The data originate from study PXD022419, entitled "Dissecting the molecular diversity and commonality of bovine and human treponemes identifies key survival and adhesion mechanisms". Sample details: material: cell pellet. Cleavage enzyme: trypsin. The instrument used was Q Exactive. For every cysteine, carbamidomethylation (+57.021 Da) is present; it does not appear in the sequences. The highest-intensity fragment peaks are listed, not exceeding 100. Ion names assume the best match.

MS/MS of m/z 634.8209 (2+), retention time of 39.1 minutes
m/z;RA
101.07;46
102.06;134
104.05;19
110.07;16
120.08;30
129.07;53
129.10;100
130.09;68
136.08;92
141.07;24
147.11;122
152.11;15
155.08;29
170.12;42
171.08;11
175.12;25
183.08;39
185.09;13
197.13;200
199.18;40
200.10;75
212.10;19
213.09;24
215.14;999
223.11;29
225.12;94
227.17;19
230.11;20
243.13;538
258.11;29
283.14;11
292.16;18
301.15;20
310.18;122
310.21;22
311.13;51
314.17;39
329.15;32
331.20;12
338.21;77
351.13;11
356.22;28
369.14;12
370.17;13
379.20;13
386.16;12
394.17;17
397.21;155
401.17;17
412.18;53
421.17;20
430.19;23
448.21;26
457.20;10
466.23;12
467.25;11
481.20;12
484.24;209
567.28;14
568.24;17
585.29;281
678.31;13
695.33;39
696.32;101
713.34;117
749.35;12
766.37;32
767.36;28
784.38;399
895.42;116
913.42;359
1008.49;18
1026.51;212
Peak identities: 147.11 y1 +K; 310.18 y2 +Y; 397.21 y3 +S; 484.24 y4 +S; 585.29 y5 +T; 713.34 y6 +Q; 784.38 y7 +A; 913.42 y8 +E; 1026.51 y9 +L; 243.13 b2 +EL; 356.22 b3 +L; 129.10 y1-H2O; 130.09 y1-NH3; 292.16 y2-H2O; 379.20 y3-H2O; 466.23 y4-H2O; 567.28 y5-H2O; 695.33 y6-H2O; 696.32 y6-NH3; 766.37 y7-H2O; 767.36 y7-NH3; 895.42 y8-H2O; 448.21 y8-H2O^2+; 225.12 b2-H2O; 338.21 b3-H2O; 467.25 b4-H2O; 102.06 a1; 215.14 a2; 199.18 int LL-CO; 200.10 int AQ; 212.10 int QT-H2O; 227.17 int LL; 230.11 int QT; 283.14 int AQT-H2O; 301.15 int AQT; 311.13 int EAQ-H2O; 314.17 int LEA; 329.15 int EAQ; 430.19 int EAQT; 101.07 Imm-Q; 136.08 Imm-Y
Proposed peptide: ELLEAQTSSYK
Estimated confidence: 0.99
Mods: none | Elemental formula: C55H89N13O21 | Theoretical neutral mass: 1267.6296 Da | Mass error: -1.9 ppm | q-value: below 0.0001 | Protein match: Transketolase (HMPREF9195_01906, A0AA87TEG7) | Residues: 587-597